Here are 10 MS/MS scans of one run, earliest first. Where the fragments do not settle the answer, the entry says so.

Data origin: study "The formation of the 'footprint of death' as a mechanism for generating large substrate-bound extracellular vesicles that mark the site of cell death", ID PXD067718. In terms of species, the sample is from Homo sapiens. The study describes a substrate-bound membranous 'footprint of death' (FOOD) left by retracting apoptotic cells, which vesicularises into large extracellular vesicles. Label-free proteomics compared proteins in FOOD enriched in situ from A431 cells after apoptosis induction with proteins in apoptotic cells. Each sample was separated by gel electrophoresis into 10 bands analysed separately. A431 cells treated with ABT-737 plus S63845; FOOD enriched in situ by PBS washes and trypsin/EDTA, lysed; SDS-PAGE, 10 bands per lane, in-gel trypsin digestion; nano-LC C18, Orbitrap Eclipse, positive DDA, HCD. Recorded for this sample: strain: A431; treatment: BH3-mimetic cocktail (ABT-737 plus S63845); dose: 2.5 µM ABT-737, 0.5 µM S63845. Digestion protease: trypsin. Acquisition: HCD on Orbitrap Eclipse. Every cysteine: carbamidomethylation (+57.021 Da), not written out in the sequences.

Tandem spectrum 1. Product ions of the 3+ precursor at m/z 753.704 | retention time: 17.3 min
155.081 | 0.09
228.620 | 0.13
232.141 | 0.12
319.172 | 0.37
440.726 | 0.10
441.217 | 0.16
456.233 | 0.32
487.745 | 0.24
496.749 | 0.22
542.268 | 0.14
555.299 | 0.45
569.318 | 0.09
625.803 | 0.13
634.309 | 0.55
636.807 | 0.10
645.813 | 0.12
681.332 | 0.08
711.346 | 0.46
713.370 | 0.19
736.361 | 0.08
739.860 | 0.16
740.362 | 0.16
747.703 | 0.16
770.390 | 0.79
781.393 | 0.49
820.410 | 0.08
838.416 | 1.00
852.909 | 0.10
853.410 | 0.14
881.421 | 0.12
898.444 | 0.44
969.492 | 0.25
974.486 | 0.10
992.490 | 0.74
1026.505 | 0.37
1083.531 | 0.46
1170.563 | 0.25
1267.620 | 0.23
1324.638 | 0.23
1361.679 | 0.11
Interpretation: AGAGR(+14.02)GAPEGPGPSGGAQGGSIHSGR
Match confidence: 0.80
Peak annotations: internal GP at 155.081 | y4^2+ at 228.620 | y2 at 232.141 | y3 at 319.172 | y9-H2O^2+ at 440.726 | y9-NH3^2+ at 441.217 | y4 at 456.233 | b12-H2O^2+ at 487.745 | b12^2+ at 496.749 | y12^2+ at 542.268 | b7 at 555.299 | y5 at 569.318 | y14-NH3^2+ at 625.803 | y14^2+ at 634.309 | b16-H2O^2+ at 636.807 | b16^2+ at 645.813 | b17^2+ at 681.332 | y16^2+ at 711.346 | y7 at 713.370 | b18-H2O^2+ at 736.361 | y17^2+ at 739.860 | y17^2+ isotope at 740.362 | precursor-H2O^3+ at 747.703 | y8 at 770.390 | b9 at 781.393 | b10-H2O at 820.410 | b10 at 838.416 | y19^2+ at 852.909 | y19^2+ isotope at 853.410 | y9-NH3 at 881.421 | y9 at 898.444 | y10 at 969.492 | b12-H2O at 974.486 | b12 at 992.490 | y11 at 1026.505 | y12 at 1083.531 | y13 at 1170.563 | y14 at 1267.620 | y15 at 1324.638

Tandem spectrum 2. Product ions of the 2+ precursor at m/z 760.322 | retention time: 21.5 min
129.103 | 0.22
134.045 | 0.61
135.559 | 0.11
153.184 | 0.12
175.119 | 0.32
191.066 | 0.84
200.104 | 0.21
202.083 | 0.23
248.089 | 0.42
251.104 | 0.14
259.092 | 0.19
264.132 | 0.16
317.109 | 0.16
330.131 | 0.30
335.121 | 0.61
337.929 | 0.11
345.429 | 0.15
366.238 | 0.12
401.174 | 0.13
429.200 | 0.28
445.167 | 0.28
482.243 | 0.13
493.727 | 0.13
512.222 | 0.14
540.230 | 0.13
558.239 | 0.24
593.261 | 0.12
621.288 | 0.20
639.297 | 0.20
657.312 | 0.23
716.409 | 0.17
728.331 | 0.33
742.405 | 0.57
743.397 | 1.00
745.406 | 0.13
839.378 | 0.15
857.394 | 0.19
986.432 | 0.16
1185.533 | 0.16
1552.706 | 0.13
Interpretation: (+42.01)-EKEEVAEEAQSGGD
Match confidence: 0.50
Runners-up: EK(+42.01)EEVAEEAQSGGD, probability 0.15
Too few site-determining ions to place the modification firmly.
Peak annotations, taking the likeliest candidate: y1 at 134.045 | y2 at 191.066 | internal AQ at 200.104 | internal SGG at 202.083 | y3 at 248.089 | internal EE at 259.092 | y4-H2O at 317.109 | internal AEE at 330.131 | y4 at 335.121 | b3 at 429.200 | y5-H2O at 445.167 | b8^2+ at 493.727 | b4-H2O at 540.230 | b4 at 558.239 | b10^2+ at 593.261 | b5-H2O at 639.297 | b5 at 657.312 | b7-H2O at 839.378 | b7 at 857.394 | b8 at 986.432 | b10 at 1185.533

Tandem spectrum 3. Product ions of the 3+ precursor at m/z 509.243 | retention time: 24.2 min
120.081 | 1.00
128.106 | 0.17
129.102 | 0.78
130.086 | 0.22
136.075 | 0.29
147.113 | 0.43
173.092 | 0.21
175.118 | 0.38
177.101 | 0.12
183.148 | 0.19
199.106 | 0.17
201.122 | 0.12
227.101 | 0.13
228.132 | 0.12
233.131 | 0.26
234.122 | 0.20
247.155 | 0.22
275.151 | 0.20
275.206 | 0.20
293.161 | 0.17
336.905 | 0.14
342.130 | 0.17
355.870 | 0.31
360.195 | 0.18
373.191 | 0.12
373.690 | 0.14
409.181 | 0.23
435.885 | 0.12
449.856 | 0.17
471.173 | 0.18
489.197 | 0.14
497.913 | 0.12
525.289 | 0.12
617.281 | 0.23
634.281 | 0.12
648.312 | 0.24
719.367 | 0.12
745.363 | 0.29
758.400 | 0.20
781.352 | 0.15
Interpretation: (+42.01)-LHPEDFPEEDKK
Match confidence: 0.85
Peak annotations: immonium F at 120.081 | a1 at 128.106 | y1-H2O at 129.102 | y1-NH3 at 130.086 | y1 at 147.113 | b2-H2O at 275.151 | y2 at 275.206 | b2 at 293.161 | internal PED at 342.130 | y6^2+ at 373.191 | internal PEED at 471.173 | internal PEDF at 489.197 | y10^2+ at 617.281 | b5 at 634.281 | y5 at 648.312 | y6 at 745.363 | b6 at 781.352

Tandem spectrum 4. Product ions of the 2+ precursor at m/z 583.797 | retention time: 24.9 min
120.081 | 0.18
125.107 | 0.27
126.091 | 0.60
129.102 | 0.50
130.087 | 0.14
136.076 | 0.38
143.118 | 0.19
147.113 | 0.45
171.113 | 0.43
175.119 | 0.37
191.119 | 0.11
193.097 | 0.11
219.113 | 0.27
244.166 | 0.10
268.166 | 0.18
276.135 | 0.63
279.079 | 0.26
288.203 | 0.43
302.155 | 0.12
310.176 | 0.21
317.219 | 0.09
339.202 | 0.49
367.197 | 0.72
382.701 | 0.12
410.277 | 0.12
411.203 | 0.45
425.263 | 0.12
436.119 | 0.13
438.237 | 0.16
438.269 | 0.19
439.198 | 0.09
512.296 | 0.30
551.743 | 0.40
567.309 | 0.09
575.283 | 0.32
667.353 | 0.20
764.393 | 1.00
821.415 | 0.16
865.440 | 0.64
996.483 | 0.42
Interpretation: (+42.01)-KMTPSYEIR
Match confidence: 0.90
Peak annotations: immonium Y at 136.076 | a1 at 143.118 | b1 at 171.113 | y1 at 175.119 | y2 at 288.203 | b2 at 302.155 | y6^2+ at 382.701 | precursor-NH3^2+ at 575.283 | y6 at 764.393 | y7 at 865.440 | y8 at 996.483

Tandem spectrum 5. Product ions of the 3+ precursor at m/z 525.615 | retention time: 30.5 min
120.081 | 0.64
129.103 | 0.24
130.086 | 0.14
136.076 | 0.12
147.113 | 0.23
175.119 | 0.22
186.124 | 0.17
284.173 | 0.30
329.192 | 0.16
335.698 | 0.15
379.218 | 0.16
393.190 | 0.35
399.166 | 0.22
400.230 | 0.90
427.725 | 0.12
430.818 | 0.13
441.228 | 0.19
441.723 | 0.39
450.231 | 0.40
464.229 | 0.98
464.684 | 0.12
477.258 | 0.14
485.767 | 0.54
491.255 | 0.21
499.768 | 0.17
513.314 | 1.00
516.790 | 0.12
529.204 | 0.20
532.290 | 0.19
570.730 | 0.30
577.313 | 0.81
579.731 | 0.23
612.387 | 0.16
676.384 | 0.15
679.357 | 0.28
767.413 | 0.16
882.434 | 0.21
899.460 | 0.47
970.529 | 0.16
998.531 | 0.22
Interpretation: not identified

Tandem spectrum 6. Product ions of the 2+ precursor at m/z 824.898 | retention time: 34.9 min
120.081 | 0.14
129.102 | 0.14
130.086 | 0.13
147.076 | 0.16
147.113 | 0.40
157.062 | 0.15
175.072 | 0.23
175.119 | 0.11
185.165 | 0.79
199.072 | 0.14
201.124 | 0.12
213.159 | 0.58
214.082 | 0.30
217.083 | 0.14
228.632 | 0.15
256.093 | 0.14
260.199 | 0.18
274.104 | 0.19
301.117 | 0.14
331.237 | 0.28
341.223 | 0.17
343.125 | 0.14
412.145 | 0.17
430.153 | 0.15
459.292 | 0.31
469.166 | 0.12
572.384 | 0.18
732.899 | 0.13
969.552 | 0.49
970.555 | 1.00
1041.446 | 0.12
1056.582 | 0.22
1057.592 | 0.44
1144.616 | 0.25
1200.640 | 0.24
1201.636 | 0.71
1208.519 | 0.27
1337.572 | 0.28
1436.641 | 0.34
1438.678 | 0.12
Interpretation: SSGSEGSSPN(+0.98)WLQALK
Match confidence: 0.85
Peak annotations: y1-H2O at 129.102 | y1-NH3 at 130.086 | a2 at 147.076 | y1 at 147.113 | b2-H2O at 157.062 | b2 at 175.072 | internal SE-H2O at 199.072 | b3-H2O at 214.082 | internal SE at 217.083 | internal GSE-H2O at 256.093 | y2 at 260.199 | internal GSE at 274.104 | b4-H2O at 301.117 | y3 at 331.237 | b5-H2O at 430.153 | y4 at 459.292 | y5 at 572.384 | y8 at 970.555 | y9 at 1057.592 | y10 at 1144.616 | y11 at 1201.636

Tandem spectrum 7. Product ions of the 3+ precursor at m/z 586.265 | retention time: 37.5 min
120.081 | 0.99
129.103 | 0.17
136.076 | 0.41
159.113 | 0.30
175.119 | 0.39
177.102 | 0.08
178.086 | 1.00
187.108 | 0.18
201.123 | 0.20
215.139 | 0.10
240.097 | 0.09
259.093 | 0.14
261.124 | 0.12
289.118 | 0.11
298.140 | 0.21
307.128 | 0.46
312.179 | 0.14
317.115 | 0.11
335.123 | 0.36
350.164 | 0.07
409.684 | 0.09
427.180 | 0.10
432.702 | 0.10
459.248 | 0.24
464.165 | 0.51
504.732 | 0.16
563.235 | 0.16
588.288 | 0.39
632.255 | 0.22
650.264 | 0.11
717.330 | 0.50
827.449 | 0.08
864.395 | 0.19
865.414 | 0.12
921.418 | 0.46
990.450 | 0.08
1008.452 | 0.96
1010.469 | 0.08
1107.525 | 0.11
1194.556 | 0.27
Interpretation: (+42.01)-YEEVSVSGFEEFHR
Match confidence: 0.90
Peak annotations: immonium F at 120.081 | immonium Y at 136.076 | internal VS-CO at 159.113 | y1 at 175.119 | a1 at 178.086 | internal VS at 187.108 | internal EE at 259.093 | a2 at 307.128 | y2 at 312.179 | b2-H2O at 317.115 | b2 at 335.123 | y5-H2O^2+ at 350.164 | y6^2+ at 432.702 | y3 at 459.248 | b3 at 464.165 | y8^2+ at 504.732 | b4 at 563.235 | y4 at 588.288 | b5-H2O at 632.255 | b5 at 650.264 | y5 at 717.330 | y6 at 864.395 | y7 at 921.418 | y8-H2O at 990.450 | y8 at 1008.452 | y9 at 1107.525 | y10 at 1194.556

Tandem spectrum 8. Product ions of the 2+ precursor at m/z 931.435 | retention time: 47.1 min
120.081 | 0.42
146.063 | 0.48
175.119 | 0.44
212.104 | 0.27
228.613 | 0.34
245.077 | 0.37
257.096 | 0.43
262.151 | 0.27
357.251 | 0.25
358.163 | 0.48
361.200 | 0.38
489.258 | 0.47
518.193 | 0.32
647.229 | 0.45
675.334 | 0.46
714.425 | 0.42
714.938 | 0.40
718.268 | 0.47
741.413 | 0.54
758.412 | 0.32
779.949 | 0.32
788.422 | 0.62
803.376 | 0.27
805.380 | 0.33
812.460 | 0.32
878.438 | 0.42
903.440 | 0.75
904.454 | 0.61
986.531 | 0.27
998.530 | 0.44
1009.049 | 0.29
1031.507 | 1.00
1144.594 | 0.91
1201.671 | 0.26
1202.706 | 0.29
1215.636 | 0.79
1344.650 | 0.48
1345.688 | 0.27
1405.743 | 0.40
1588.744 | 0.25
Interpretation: (+26.02)-M(+15.99)TDQEAIQDLWQWR
Match confidence: 0.85
Peak annotations: a1 at 146.063 | y1 at 175.119 | b2-H2O at 257.096 | y2 at 361.200 | y3 at 489.258 | b4 at 518.193 | b5 at 647.229 | y4 at 675.334 | b6 at 718.268 | y5 at 788.422 | y6 at 903.440 | y7 at 1031.507 | y8 at 1144.594 | y9 at 1215.636 | y10 at 1344.650

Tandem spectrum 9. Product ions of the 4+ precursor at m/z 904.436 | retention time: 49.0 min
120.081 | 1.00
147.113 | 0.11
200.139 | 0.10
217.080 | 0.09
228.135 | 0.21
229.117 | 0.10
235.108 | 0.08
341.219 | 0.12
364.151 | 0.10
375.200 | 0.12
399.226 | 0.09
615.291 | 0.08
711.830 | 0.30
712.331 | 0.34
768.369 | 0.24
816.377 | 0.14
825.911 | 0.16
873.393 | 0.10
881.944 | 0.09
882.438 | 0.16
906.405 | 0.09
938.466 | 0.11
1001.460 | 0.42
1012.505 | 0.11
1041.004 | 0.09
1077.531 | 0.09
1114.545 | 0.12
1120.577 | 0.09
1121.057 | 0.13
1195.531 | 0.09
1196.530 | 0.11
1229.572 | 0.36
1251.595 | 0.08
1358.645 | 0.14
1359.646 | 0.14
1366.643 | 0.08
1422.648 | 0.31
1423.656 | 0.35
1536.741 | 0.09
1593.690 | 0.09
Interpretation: (+42.01)-KLDTNSDGQLDFSEFLNLIGGLAM(+15.99)ACHDSFLK
Match confidence: 0.35
Peak annotations: immonium F at 120.081 | y1 at 147.113 | internal LN-CO at 200.139 | internal LN at 228.135 | internal FS at 235.108 | internal LNL at 341.219 | internal FSE at 364.151 | b3 at 399.226 | b11^2+ at 615.291 | y13^2+ at 711.830 | y13^2+ isotope at 712.331 | y14^2+ at 768.369 | b7 at 816.377 | b8 at 873.393 | y16^2+ at 881.944 | y16^2+ isotope at 882.438 | y7 at 906.405 | y17^2+ at 938.466 | b9 at 1001.460 | b10 at 1114.545 | y10 at 1195.531 | y10 isotope at 1196.530 | b11 at 1229.572 | b12-H2O at 1358.645 | b12-H2O isotope at 1359.646 | y13 at 1422.648 | y13 isotope at 1423.656

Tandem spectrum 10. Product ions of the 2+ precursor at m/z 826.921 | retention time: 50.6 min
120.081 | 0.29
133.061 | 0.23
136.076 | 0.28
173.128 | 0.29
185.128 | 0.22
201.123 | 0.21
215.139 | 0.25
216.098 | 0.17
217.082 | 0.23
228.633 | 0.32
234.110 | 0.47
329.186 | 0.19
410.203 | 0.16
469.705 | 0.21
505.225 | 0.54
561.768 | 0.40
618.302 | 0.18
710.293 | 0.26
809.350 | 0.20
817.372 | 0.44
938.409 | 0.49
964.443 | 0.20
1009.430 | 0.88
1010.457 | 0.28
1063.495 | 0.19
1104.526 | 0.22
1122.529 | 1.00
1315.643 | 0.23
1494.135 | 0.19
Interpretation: (+26.02)-EHM(+15.99)GNVVEALIALTN
Match confidence: 0.30
Peak annotations: y1 at 133.061 | internal AL at 185.128 | internal LT at 215.139 | y2-H2O at 216.098 | y2-NH3 at 217.082 | y2 at 234.110 | y3-H2O at 329.186 | b8^2+ at 469.705 | b9^2+ at 505.225 | b10^2+ at 561.768 | b11^2+ at 618.302 | b6 at 710.293 | b8 at 938.409 | b9 at 1009.430 | b10-H2O at 1104.526 | b10 at 1122.529